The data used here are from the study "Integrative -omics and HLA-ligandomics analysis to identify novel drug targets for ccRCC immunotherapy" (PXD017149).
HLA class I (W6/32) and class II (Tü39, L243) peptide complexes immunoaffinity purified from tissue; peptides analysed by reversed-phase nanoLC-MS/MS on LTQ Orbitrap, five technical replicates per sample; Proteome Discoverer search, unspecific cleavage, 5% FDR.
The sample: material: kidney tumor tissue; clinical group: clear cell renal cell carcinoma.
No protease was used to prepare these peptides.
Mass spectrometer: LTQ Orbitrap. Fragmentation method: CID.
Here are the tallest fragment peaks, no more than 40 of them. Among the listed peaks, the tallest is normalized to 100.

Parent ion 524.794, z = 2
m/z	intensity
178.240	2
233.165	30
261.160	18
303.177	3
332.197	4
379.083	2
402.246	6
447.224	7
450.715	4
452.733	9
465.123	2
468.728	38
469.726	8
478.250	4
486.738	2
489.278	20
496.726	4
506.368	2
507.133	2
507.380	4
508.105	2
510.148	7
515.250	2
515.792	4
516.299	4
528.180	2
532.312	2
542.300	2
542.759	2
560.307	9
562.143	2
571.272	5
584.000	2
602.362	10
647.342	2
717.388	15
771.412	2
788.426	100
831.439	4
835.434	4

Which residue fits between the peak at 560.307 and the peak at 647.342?
The match is serine (S): gap 87.035, residue mass 87.032.

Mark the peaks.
{"402.246": "y3 +QRV", "788.426": "y7", "261.160": "b2 +FL", "560.307": "b5 +IDA", "647.342": "b6 +S", "542.300": "b5-H2O", "233.165": "a2", "532.312": "a5", "515.792": "precursor-H2O^2"}

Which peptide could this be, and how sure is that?
FLIDASQRV (confidence 0.95)

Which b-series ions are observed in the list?
b2, b5 and b6.

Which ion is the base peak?
The ion at m/z 788.426 is y7, corresponding to the last 7 residues (IDASQRV), charge 1+.

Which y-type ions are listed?
y3 and y7.